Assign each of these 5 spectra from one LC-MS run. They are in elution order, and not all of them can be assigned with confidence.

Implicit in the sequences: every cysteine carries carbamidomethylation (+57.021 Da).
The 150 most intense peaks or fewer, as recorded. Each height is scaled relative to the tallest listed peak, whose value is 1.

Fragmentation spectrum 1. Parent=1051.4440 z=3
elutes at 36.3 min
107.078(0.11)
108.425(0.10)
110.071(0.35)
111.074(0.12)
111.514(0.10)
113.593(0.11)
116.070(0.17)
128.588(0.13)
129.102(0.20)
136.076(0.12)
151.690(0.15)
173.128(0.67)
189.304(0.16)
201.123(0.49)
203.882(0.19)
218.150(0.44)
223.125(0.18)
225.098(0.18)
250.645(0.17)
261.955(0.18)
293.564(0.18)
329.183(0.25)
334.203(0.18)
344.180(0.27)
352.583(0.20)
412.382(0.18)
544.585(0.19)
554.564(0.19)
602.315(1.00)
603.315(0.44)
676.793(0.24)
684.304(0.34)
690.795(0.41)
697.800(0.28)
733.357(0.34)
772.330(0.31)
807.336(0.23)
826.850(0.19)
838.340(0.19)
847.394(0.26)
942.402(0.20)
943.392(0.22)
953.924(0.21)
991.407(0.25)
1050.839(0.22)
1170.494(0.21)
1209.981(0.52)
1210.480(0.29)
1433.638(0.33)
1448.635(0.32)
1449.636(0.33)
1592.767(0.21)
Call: SLECVSHEVDSHYCPSCLENM(+15.99)PSAEAK (prob. 65%); or SLECVSHEVDSHYCP(+15.99)SCLENMPSAEAK (prob. 25%)
Same sequence; the site is what is uncertain.
Organism: Homo sapiens
Ions assigned (best match): immonium H = 110.071 | y1-H2O = 129.102 | immonium Y = 136.076 | a2 = 173.128 | b2 = 201.123 | y2 = 218.150 | int SH = 225.098 | y3-H2O = 329.183 | y6 = 602.315 | y6 M+1 = 603.315 | y12++ = 676.793 | b12++ = 690.795 | b13++ = 772.330 | b8 = 942.402 | y20++ = 1170.494 | y13 = 1449.636

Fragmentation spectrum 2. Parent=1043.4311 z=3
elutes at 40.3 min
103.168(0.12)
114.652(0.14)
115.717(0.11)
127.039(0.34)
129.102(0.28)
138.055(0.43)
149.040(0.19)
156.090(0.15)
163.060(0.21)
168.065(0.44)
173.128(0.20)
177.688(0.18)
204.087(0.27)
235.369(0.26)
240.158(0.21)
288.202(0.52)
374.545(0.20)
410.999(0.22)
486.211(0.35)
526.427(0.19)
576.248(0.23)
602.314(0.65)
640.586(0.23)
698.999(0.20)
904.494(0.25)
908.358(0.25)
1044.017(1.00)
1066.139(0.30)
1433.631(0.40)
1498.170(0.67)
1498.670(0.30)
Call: none found

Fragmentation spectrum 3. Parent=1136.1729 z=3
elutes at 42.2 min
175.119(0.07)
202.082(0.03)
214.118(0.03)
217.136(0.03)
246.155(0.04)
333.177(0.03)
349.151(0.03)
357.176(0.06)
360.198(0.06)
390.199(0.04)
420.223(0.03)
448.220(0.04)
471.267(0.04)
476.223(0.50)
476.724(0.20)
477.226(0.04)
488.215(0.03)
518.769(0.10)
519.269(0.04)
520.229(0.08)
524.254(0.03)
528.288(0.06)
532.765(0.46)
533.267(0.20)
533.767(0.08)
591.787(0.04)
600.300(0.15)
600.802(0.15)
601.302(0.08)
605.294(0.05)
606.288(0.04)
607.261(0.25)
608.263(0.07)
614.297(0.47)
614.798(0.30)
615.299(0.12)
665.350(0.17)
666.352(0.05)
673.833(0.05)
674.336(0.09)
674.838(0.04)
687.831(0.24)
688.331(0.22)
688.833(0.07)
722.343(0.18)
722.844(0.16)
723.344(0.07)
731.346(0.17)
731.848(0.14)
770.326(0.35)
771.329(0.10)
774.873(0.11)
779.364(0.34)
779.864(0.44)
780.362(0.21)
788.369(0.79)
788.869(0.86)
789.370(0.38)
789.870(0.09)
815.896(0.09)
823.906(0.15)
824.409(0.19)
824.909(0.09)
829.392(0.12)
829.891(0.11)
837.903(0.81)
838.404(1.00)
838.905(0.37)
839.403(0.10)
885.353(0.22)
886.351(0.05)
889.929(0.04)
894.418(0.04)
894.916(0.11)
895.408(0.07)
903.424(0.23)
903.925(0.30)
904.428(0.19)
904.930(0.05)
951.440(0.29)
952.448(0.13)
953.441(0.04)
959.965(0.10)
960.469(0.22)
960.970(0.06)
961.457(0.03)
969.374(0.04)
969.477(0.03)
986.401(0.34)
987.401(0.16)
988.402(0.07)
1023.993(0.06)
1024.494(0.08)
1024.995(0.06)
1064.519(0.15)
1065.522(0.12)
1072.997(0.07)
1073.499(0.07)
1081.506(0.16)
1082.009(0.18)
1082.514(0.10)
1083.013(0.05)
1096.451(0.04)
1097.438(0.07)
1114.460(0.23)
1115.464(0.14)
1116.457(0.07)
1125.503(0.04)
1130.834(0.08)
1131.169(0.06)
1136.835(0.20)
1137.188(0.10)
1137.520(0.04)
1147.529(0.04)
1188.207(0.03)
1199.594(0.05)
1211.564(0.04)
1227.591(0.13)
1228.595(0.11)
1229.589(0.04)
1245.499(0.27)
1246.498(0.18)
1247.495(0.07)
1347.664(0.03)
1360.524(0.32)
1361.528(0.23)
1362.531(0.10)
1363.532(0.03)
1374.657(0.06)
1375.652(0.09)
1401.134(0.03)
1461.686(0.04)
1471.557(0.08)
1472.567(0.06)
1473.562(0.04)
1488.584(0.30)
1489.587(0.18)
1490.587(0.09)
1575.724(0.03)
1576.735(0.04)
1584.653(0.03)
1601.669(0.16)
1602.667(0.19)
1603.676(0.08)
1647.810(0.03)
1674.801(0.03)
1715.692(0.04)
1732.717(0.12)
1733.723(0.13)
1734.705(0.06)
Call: RVSQGHNGDLYFSNVMLQDMQTDYSCNAR (prob. 99%)
Calculated monoisotopic mass: 3405.4925 Da
Organism: Homo sapiens
Ions assigned: y1 = 175.119 | int SN = 202.082 | int NV = 214.118 | y2 = 246.155 | b6++ = 333.177 | int FSN = 349.151 | int LQD = 357.176 | y3 = 360.198 | b7++ = 390.199 | int FSNV = 448.220 | b4 = 471.267 | b9++ = 476.223 | b9++ M+1 = 476.724 | b9++ M+2 = 477.226 | int MLQD = 488.215 | y4 = 520.229 | b10-NH3++ = 524.254 | b5 = 528.288 | b10++ = 532.765 | b10++ M+1 = 533.267 | b10++ M+2 = 533.767 | b11-H2O++ = 605.294 | y5 = 607.261 | y5 M+1 = 608.263 | b11++ = 614.297 | b11++ M+1 = 614.798 | b11++ M+2 = 615.299 | b6 = 665.350 | b6 M+1 = 666.352 | b12++ = 687.831 | b12++ M+1 = 688.331 | b12++ M+2 = 688.833 | b13-H2O++ = 722.343 | b13-H2O++ M+1 = 722.844 | b13-H2O++ M+2 = 723.344 | b13++ = 731.346 | b13++ M+1 = 731.848 | y6 = 770.326 | y6 M+1 = 771.329 | b14-H2O++ = 779.364 | b14-H2O++ M+1 = 779.864 | b14-H2O++ M+2 = 780.362 | b14++ = 788.369 | b14++ M+1 = 788.869 | b14++ M+2 = 789.370 | b14++ M+3 = 789.870 | b15-NH3++ = 829.392 | b15-NH3++ M+1 = 829.891 | b15++ = 837.903 | b15++ M+1 = 838.404 | b15++ M+2 = 838.905 | b15++ M+3 = 839.403 | y7 = 885.353 | y7 M+1 = 886.351 | b16-H2O++ = 894.418 | b16-NH3++ = 894.916 | b16++ = 903.424 | b16++ M+1 = 903.925 | b16++ M+2 = 904.428 | b16++ M+3 = 904.930 | b9 = 951.440 | b9 M+1 = 952.448 | b17++ = 959.965 | b17++ M+1 = 960.469 | b17++ M+2 = 960.970 | y8-NH3 = 969.374 | y8 = 986.401 | y8 M+1 = 987.401 | y8 M+2 = 988.402 | b18++ = 1023.993 | b18++ M+1 = 1024.494 | b18++ M+2 = 1024.995 | b10 = 1064.519 | b10 M+1 = 1065.522 | b19-NH3++ = 1072.997 | b19-NH3++ M+1 = 1073.499 | b19++ = 1081.506 | b19++ M+1 = 1082.009 | b19++ M+2 = 1082.514 | b19++ M+3 = 1083.013 | y9-H2O = 1096.451 | y9-NH3 = 1097.438 | y9 = 1114.460 | y9 M+1 = 1115.464 | a11 = 1199.594 | b11 = 1227.591 | b11 M+1 = 1228.595 | b11 M+2 = 1229.589 | y10 = 1245.499 | y10 M+1 = 1246.498 | y10 M+2 = 1247.495 | y11 = 1360.524 | y11 M+1 = 1361.528 | y11 M+2 = 1362.531 | y11 M+3 = 1363.532 | b12 = 1374.657 | b12 M+1 = 1375.652 | b13 = 1461.686 | y12-NH3 = 1471.557 | y12-NH3 M+1 = 1472.567 | y12-NH3 M+2 = 1473.562 | y12 = 1488.584 | y12 M+1 = 1489.587 | y12 M+2 = 1490.587 | b14 = 1575.724 | b14 M+1 = 1576.735 | y13-NH3 = 1584.653 | y13 = 1601.669 | y13 M+1 = 1602.667 | y13 M+2 = 1603.676 | b15 = 1674.801 | y14-NH3 = 1715.692 | y14 = 1732.717 | y14 M+1 = 1733.723

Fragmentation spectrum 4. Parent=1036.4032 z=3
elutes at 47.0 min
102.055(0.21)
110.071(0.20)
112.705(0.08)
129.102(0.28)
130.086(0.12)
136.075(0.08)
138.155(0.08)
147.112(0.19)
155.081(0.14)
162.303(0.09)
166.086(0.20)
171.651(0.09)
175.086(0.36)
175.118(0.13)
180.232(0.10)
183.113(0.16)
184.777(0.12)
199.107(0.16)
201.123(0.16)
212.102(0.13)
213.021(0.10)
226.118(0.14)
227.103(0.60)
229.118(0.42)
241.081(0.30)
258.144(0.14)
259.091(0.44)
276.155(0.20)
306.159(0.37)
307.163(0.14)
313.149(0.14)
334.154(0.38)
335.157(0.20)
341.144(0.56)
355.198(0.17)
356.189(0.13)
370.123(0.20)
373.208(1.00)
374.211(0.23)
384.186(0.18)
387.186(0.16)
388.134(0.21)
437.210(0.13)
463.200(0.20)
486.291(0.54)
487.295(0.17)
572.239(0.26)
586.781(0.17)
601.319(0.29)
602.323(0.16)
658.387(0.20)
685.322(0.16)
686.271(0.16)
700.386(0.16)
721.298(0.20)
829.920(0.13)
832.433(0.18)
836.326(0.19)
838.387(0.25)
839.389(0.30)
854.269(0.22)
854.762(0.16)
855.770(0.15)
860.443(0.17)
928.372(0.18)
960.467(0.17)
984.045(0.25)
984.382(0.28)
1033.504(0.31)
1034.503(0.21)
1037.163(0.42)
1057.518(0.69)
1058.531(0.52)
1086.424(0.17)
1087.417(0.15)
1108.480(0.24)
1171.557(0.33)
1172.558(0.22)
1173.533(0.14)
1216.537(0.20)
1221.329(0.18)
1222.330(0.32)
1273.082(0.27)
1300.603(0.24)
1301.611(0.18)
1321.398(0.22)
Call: no reliable match

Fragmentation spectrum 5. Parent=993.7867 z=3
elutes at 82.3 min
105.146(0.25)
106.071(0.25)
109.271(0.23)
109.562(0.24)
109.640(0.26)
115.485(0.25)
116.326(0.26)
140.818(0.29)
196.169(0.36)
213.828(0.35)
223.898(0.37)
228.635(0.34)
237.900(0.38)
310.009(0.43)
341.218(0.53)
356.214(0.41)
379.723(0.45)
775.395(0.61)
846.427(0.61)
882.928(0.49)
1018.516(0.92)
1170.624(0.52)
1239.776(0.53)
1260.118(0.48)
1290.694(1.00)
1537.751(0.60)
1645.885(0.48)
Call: AMEEFFSDSGELVQIMM(+15.99)ATANENLSAK (prob. 30%); or AMEEFFSDSGELVQIM(+15.99)MATANENLSAK (prob. 30%)
Same sequence; the site is what is uncertain.
Ions assigned (best match): int LVQ = 341.218 | y7 = 775.395 | y8 = 846.427 | y10 = 1018.516 | y23++ = 1260.118 | y14 = 1537.751

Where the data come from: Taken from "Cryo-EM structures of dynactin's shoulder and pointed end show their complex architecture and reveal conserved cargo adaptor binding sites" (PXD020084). Sample organism: Homo sapiens. Recorded for this sample: run type: fraction series; material: purified dynactin complex from brain; treatment: BS3 crosslinking; dose: 1.5 mM BS3; time: 2 hours crosslinking at 4 °C; extract: peptide size exclusion crosslink enrichment; fraction: SEC fraction 10. Proteins were cut into peptides with trypsin. These spectra were measured on Orbitrap Fusion Lumos.